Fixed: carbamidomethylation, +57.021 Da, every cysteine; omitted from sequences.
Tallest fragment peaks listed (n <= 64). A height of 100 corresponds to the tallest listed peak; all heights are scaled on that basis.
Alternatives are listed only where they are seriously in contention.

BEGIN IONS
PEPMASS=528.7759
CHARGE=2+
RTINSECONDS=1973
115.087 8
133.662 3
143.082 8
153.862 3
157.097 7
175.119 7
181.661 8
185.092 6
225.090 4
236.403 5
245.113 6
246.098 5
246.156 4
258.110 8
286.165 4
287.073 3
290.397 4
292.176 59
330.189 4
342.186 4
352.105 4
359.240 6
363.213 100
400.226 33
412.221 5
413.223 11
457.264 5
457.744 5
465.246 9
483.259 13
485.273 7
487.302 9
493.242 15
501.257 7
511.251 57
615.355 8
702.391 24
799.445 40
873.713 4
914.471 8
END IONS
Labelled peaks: 115.087 -> a2, 143.082 -> b2, 175.119 -> y1, 246.156 -> y2, 258.110 -> b3, 359.240 -> y3, 400.226 -> y7^2, 457.744 -> y8^2, 487.302 -> y4, 615.355 -> y5, 702.391 -> y6, 799.445 -> y7, 914.471 -> y8
Best candidate: AADPSQQLAR [99%]
Molecular formula: C43H73N15O16 | Precursor mass error: +1.2 ppm | Matched intensity: 31% | Bond coverage: 8 of 9 | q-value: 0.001 | Specificity: one end was not made by the enzyme | Residues whose order the peaks leave open: none

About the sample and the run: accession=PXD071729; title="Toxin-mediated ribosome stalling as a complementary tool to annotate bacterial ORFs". Organism of origin: Mycobacterium tuberculosis H37Rv. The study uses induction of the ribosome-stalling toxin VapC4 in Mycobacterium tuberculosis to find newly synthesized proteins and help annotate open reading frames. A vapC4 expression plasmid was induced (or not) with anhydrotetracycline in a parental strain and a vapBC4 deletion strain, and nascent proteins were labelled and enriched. Enzyme used for proteolysis: trypsin. The data come from Orbitrap Eclipse.